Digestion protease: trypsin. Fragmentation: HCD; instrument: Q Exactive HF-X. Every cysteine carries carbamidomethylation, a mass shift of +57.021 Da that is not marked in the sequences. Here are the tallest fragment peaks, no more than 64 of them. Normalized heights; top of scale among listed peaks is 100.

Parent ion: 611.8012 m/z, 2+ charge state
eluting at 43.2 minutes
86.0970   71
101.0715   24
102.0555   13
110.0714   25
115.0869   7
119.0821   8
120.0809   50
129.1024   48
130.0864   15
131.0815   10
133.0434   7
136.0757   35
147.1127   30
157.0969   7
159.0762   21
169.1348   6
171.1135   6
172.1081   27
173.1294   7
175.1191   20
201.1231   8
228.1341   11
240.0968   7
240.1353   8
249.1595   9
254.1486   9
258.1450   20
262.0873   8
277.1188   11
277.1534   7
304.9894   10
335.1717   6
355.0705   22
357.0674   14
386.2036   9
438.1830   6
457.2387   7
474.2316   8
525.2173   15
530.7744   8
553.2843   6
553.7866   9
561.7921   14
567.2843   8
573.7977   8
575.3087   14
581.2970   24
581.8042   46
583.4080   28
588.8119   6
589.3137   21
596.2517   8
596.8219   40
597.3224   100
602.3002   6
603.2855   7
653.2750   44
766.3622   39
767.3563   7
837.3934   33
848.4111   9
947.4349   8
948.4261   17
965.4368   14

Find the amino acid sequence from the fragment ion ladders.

Precursor (2+) at m/z 611.8012: neutral mass 1221.588 Da.

y series, read from the C-terminus, beginning at water plus a proton (19.018):
y1 147.1127: +128.0949 = K
y3 438.1830: +291.0703 = possibly C(+57.02) + M (order not shown)
y4 525.2173: +87.0343 = S
y5 596.2517: +71.0344 = A
y6 653.2750: +57.0233 = G
y7 766.3622: +113.0872 = L/I
y8 837.3934: +71.0312 = A
From the end of the y ladder to the whole peptide (MH+): 385.20 = a stretch that the mass alone does not identify

b-ion series, N-terminus onward, starting at 1.007 (a proton):
b2 159.0762: +158.0689 = possibly A + S, or G + T (order not shown)
b3 258.1450: +99.0688 = V
b4 386.2036: +128.0586 = Q
b5 457.2387: +71.0351 = A

So far the sequence reads <gap 158.0689>VQALGAS<gap 291.0703>K, with masses in place of the unread parts. Any L could be I.

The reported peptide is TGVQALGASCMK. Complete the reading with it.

TG accounts for the 158.0689 gap (calc. 158.069).
C(+57.02)M accounts for the 291.0703 gap (calc. 291.071).
Whole peptide: calculated 1221.585 Da, measured 1221.588.

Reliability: firm, 99%
Fragment ions: 86.0970: immonium L/I, 129.1024: y1-H2O+, 653.2750: y6+, 766.3622: y7+, 837.3934: y8+, 147.1127: y1+, 101.0715: immonium Q, 159.0762: b2+, 258.1450: b3+, 948.4261: y9-NH3+, 130.0864: y1-NH3+, 525.2173: y4+, 131.0815: a2+, 386.2036: b4+, 596.2517: y5+, 240.1353: b3-H2O+, 947.4349: y9-H2O+, 603.2855: prec-NH3++, 133.0434: immonium C(cam), 457.2387: b5+, 438.1830: y3+